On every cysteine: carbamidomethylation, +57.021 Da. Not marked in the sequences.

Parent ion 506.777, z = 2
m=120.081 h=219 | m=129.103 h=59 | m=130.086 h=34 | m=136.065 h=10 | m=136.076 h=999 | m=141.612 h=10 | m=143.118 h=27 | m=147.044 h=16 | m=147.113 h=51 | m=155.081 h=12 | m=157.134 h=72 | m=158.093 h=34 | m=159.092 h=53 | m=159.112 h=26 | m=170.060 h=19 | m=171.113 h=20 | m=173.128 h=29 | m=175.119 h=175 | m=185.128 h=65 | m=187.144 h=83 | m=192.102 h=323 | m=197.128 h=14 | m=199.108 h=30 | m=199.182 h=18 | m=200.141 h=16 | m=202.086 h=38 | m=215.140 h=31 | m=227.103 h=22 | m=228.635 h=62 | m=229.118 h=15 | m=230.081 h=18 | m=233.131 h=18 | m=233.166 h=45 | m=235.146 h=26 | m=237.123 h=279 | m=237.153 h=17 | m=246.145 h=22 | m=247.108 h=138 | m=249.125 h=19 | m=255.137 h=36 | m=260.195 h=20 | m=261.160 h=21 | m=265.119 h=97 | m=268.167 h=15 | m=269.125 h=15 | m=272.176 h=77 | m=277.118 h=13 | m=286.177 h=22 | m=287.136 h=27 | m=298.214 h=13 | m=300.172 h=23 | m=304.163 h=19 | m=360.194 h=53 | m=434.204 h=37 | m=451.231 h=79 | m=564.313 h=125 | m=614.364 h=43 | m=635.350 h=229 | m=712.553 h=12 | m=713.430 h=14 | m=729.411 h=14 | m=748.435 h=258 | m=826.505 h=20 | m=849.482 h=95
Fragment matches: imm F 120.081, imm Y 136.076, internal-LA-CO 157.134, y1-NH3 158.093, y1 175.119, internal-LA 185.128, internal-TL-CO 187.144, internal-TL-H2O 197.128, internal-TL 215.140, internal-LF-CO 233.166, a2 237.123, b2-H2O 247.108, internal-FE-CO 249.125, internal-LF 261.160, b2 265.119, internal-TLA-H2O 268.167, internal-FE 277.118, internal-TLA 286.177, y2-NH3 287.136, internal-LAL 298.214, y2 304.163, b3-H2O 360.194, y3-NH3 434.204, y3 451.231, y4 564.313, y5 635.350, y6 748.435, y7 849.482
Peptide candidates:
- YTLALFER (confident)
Modifications: none
Chemical formula: C48H73N11O13
Bonds covered: 7 of 7
Observed mass: 1011.539 Da

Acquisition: Protease: trypsin. The spectra come from Q Exactive HF, and fragmentation was by HCD.